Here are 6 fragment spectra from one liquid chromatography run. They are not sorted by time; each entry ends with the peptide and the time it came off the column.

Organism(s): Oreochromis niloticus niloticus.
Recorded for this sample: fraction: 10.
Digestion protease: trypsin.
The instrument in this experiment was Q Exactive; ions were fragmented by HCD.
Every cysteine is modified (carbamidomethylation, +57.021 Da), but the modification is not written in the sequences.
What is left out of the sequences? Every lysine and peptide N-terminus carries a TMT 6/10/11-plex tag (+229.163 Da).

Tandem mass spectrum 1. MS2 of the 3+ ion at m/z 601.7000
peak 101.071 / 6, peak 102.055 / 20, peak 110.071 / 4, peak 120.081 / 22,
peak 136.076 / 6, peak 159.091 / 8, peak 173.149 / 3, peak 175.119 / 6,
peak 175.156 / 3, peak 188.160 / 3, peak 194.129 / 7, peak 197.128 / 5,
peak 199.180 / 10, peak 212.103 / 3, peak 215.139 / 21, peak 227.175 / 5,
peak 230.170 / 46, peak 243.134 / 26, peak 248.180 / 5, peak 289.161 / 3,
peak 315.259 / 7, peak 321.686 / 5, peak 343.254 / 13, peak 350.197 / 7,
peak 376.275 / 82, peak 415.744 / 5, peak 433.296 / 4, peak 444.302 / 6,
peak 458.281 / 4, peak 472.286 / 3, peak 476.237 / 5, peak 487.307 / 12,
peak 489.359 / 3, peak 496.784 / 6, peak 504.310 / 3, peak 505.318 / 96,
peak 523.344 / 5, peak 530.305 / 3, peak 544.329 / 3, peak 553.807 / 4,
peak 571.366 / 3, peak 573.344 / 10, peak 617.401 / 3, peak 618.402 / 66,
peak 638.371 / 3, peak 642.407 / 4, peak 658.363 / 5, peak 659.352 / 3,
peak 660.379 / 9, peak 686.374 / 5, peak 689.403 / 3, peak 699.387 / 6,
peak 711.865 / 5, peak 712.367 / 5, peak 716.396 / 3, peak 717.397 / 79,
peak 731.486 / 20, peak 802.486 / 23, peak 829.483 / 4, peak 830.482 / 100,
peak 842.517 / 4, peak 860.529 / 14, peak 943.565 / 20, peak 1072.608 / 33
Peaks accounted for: 376.275 [y1]; 505.318 [y2]; 618.402 [y3]; 731.486 [y4]; 860.529 [y5]; 487.307 [y6++]; 343.254 [b1]; 444.302 [b2]; 573.344 [b3]; 660.379 [b4]; 717.397 [b5]; 830.482 [b6]; 943.565 [b7]; 1072.608 [b8]; 842.517 [y5-H2O]; 699.387 [b5-H2O]; 315.259 [a1]; 689.403 [a5]; 802.486 [a6]; 199.180 [internal LI-CO]; 215.139 [internal IE-CO]; 227.175 [internal LI]; 243.134 [internal IE]; 102.055 [imm(E)]; 230.170 [tag ion]
Best match: ITESGLIEILEK
ID confidence: almost certain
Next best: nothing close
RT (min): 87.6

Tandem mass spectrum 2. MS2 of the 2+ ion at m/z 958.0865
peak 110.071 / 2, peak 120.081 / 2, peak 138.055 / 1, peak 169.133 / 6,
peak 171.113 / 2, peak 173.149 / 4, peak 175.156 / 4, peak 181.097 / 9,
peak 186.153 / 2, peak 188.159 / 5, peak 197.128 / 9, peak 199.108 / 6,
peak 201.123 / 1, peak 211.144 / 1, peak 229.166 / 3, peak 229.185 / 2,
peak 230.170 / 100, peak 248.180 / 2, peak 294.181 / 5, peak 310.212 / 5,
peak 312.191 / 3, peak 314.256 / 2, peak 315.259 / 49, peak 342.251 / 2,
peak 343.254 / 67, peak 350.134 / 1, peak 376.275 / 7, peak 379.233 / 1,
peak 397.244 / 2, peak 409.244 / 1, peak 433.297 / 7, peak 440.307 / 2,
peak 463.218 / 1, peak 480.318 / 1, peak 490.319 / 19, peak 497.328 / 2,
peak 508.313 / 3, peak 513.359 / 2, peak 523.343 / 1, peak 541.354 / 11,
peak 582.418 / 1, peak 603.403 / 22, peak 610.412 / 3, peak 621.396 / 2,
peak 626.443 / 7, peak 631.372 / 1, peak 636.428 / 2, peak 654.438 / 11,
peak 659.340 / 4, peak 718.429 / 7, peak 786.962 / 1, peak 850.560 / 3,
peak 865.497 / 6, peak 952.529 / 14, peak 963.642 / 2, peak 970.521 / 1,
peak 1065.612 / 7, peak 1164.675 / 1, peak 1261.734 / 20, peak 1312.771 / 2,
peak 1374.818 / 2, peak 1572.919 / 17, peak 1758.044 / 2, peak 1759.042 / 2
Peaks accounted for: 376.275 [y1]; 433.297 [y2]; 490.319 [y3]; 603.403 [y4]; 718.429 [y5]; 865.497 [y6]; 952.529 [y7]; 1065.612 [y8]; 1164.675 [y9]; 1261.734 [y10]; 631.372 [y10++]; 1374.818 [y11]; 1572.919 [y13]; 786.962 [y13++]; 343.254 [b1]; 440.307 [b2]; 541.354 [b3]; 654.438 [b4]; 850.560 [b6]; 963.642 [b7]; 1312.771 [b10]; 523.343 [b3-H2O]; 636.428 [b4-H2O]; 315.259 [a1]; 513.359 [a3]; 626.443 [a4]; 169.133 [internal PV-CO]; 171.113 [internal IG]; 181.097 [internal PT-H2O]; 197.128 [internal PV]; 199.108 [internal PT]; 201.123 [internal IS]; 211.144 [internal LP]; 294.181 [internal PTL-H2O]; 310.212 [internal LPV]; 312.191 [internal PTL]; 350.134 [internal SFD]; 397.244 [internal PVIS]; 409.244 [internal PTLP]; 463.218 [internal ISFD]; 508.313 [internal PTLPV]; 621.396 [internal PTLPVI]; 659.340 [internal PVISFD]; 120.081 [imm(F)]; 230.170 [tag ion]
Best match: IPTLPVISFDIGGK
ID confidence: almost certain
Next best: nothing close
RT (min): 89.0

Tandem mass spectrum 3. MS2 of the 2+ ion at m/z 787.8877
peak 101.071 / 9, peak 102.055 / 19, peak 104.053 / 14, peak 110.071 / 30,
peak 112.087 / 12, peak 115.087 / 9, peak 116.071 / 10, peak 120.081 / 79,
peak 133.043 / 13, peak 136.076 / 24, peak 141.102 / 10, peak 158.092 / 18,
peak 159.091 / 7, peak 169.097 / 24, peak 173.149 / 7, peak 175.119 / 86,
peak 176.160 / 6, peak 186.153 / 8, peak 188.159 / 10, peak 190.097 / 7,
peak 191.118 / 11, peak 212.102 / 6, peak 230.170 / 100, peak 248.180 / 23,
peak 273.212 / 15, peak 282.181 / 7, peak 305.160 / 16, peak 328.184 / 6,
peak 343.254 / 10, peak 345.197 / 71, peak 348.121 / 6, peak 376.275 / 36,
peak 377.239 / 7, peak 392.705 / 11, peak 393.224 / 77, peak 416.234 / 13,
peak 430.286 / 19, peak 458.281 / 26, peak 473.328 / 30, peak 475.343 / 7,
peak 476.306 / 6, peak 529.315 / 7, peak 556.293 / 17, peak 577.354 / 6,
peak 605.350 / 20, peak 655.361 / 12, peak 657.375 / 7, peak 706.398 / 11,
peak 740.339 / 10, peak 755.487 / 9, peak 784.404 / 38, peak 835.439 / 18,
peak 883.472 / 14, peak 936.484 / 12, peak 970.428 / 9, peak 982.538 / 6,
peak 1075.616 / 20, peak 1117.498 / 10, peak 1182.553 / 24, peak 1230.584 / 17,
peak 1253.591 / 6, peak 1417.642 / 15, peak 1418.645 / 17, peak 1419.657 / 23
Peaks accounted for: 175.119 [y1]; 393.224 [y3]; 740.339 [y6]; 970.428 [y8]; 1117.498 [y9]; 1230.584 [y10]; 345.197 [b1]; 458.281 [b2]; 605.350 [b3]; 706.398 [b4]; 835.439 [b5]; 936.484 [b6]; 1182.553 [b8]; 1253.591 [b9]; 158.092 [y1-NH3]; 305.160 [y2-NH3]; 430.286 [a2]; 577.354 [a3]; 348.121 [internal TMD]; 102.055 [imm(E)]; 104.053 [imm(M)]; 112.087 [imm(R-NH3)]; 120.081 [imm(F)]; 230.170 [tag ion]
Best match: DLFTETMDAFR
ID confidence: almost certain
Next best: nothing close
RT (min): 87.3

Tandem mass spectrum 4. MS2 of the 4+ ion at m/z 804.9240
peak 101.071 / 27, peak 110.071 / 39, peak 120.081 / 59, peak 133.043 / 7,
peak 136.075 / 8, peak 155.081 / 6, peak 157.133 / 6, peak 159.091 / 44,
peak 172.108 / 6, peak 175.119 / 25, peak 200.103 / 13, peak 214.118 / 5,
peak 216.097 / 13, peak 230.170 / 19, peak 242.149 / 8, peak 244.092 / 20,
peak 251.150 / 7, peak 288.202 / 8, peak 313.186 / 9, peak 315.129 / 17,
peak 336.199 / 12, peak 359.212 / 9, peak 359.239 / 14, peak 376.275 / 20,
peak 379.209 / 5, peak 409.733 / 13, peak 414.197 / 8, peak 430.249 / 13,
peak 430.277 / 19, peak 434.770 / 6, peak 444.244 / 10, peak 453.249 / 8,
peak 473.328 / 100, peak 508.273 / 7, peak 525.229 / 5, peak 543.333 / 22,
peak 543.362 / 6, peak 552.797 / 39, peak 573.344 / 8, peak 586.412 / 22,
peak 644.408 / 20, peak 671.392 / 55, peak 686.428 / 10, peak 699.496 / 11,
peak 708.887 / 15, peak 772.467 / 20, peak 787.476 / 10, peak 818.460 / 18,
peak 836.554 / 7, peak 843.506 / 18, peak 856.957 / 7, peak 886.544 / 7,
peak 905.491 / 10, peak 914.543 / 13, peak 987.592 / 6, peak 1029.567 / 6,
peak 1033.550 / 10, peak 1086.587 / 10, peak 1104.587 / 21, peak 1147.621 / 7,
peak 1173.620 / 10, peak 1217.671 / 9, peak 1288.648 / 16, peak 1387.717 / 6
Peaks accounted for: 175.119 [y1]; 288.202 [y2]; 359.239 [y3]; 430.277 [y4]; 543.362 [y5]; 644.408 [y6]; 772.467 [y7]; 843.506 [y8]; 914.543 [y9]; 1029.567 [y10]; 1086.587 [y11]; 1173.620 [y12]; 1288.648 [y13]; 1387.717 [y14]; 359.212 [b1]; 430.249 [b2]; 543.333 [b3]; 671.392 [b4]; 818.460 [b5]; 905.491 [b6]; 1033.550 [b7]; 1104.587 [b8]; 1217.671 [b9]; 172.108 [internal QA-CO]; 200.103 [internal QA]; 214.118 [internal VN]; 216.097 [internal SQ]; 242.149 [internal LQ]; 244.092 [internal NE]; 313.186 [internal ALQ]; 315.129 [internal NEA]; 414.197 [internal AVNE]; 101.071 [imm(Q)]; 120.081 [imm(F)]; 230.170 [tag ion]
Best match: EALQFSQAIQAVNEAVDSGDAAQTLAALR
ID confidence: almost certain
Next best: nothing close
Apparently also in the isolation window: ETIITVTCWIQHLIPK, charge 3, m/z 804.14; its peaks: 376.275 [y1]; 473.328 [y2]; 573.344 [b3]; 586.412 [y3]; 686.428 [b4]; 699.496 [y4]; 787.476 [b5]; 836.554 [y5]; 886.544 [b6]; 987.592 [b7]; 1147.621 [b8]
RT (min): 93.0

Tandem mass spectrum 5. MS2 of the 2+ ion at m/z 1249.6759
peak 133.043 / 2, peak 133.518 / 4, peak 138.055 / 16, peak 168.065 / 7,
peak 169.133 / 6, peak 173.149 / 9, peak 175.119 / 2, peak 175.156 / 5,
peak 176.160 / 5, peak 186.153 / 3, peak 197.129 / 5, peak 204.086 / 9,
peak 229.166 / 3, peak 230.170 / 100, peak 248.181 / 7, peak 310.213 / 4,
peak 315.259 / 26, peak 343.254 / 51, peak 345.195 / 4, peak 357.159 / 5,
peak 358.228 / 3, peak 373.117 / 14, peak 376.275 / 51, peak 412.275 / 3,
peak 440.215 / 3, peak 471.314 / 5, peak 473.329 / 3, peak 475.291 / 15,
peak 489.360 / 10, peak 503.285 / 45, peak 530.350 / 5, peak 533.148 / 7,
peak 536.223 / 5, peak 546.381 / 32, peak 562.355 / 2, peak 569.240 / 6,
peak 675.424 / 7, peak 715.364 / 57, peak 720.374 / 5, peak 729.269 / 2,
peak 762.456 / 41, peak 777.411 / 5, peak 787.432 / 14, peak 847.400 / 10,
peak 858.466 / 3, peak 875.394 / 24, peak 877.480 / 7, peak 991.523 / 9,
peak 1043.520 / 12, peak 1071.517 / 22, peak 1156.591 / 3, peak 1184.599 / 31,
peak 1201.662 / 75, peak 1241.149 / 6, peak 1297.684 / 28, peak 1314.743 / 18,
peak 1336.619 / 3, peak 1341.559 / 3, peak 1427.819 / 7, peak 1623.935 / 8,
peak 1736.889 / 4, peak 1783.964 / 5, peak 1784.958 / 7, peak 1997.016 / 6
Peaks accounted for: 376.275 [y1]; 489.360 [y2]; 546.381 [y3]; 675.424 [y4]; 762.456 [y5]; 877.480 [y6]; 991.523 [y7]; 1201.662 [y9]; 1314.743 [y10]; 1427.819 [y11]; 343.254 [b1]; 503.285 [b2]; 715.364 [b4]; 875.394 [b5]; 1071.517 [b7]; 1184.599 [b8]; 1297.684 [b9]; 1736.889 [b13]; 315.259 [a1]; 475.291 [a2]; 847.400 [a5]; 1043.520 [a7]; 1241.149 [prec-NH3++]; 169.133 [internal PV-CO]; 197.129 [internal PV]; 310.213 [internal PVL]; 357.159 [internal CPV]; 373.117 [internal CPD]; 440.215 [internal PLND]; 533.148 [internal CPDC]; 569.240 [internal PDCPV]; 133.043 [imm(C(cam))]; 230.170 [tag ion]
Best match: ICPDCPVLLPLNDSEGLK
ID confidence: almost certain
Next best: nothing close
RT (min): 80.7

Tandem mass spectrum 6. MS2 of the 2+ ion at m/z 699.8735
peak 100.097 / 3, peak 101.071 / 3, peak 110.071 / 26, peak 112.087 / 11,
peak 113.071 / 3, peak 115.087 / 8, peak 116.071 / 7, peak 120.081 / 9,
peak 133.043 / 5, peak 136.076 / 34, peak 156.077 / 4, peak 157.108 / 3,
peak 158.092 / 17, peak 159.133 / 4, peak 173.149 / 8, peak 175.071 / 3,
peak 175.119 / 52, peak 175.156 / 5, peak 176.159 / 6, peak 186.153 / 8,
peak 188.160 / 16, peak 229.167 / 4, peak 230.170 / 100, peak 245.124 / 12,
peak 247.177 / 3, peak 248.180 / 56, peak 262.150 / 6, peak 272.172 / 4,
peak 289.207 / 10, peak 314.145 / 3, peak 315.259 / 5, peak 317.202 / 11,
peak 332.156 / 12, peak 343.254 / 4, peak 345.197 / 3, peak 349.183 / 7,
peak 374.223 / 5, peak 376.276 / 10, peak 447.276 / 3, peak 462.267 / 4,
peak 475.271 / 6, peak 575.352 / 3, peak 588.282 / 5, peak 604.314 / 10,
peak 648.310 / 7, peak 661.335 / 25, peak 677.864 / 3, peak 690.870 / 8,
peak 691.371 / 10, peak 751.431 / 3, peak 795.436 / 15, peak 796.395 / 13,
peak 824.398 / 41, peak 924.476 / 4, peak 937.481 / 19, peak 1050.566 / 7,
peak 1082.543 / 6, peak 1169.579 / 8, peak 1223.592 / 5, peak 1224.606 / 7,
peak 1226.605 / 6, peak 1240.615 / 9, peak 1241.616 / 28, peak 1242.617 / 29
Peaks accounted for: 175.119 [y1]; 262.150 [y2]; 349.183 [y3]; 462.267 [y4]; 575.352 [y5]; 795.436 [y7]; 924.476 [y8]; 1082.543 [y10]; 317.202 [b1]; 374.223 [b2]; 475.271 [b3]; 604.314 [b4]; 661.335 [b5]; 824.398 [b6]; 937.481 [b7]; 1050.566 [b8]; 157.108 [y1-H2O]; 158.092 [y1-NH3]; 245.124 [y2-NH3]; 332.156 [y3-NH3]; 289.207 [a1]; 447.276 [a3]; 690.870 [prec-H2O++]; 175.071 [internal SS]; 112.087 [imm(R-NH3)]; 136.076 [imm(Y)]; 230.170 [tag ion]; 691.371 [prec-H2O++ iso1]
Best match: SGTEGYILSSR
ID confidence: almost certain
Next best: nothing close
RT (min): 42.5